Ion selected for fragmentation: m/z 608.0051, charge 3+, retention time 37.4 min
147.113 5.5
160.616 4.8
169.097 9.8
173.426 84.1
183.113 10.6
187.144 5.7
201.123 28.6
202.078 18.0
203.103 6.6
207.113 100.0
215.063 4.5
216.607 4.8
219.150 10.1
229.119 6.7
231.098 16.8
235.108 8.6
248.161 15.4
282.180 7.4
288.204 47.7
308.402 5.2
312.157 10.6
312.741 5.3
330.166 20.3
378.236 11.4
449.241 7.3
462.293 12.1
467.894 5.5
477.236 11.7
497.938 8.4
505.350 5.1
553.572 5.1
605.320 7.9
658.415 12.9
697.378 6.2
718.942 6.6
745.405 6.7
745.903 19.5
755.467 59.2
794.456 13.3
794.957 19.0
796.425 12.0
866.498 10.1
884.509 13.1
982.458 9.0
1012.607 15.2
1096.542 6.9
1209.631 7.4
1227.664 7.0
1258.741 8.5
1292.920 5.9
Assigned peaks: y1 +K (147.11) | y2 +T (248.16) | y4 +TI (462.29) | y6 +PV (658.42) | y7 +P (755.47) | y7^2 (378.24) | y8 +E (884.51) | y9 +K (1012.61) | y11 +FV (1258.74) | y14^2 +TEV (794.46) | b2 +SF (235.11) | y8-18 (866.50) | a2 (207.11) | internal-TEV-18 (312.16) | internal-TEV (330.17) | internal-FTEV (477.24) | y14^2 M+1 (794.96)
Suggested sequence: SFTEVFVKEPPVTITK (99%)
Mods: none
Calculated monoisotopic mass: 1820.9924 Da
Precursor error: +0.6 ppm
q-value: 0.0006
Source protein: Myosin binding protein Ca isoform X1 (mybpc2a, A0ABM3EJJ7)
Precursor neutral mass: 1820.993 Da

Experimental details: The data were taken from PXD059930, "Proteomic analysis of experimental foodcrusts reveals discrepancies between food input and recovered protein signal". Salmon, beef fat and beetroot were mixed in 20% steps (21 mixtures), cooked repeatedly in ceramic vessels and the charred foodcrust was sampled after the 1st, 5th and 9th cooking and after 52 days of burial. Proteomics tested how well the recovered proteins reflect the food input. This deposit holds a few food reference runs and a foodcrust run. The digest was prepared with trypsin. The spectra come from Orbitrap Fusion, and fragmentation was by HCD.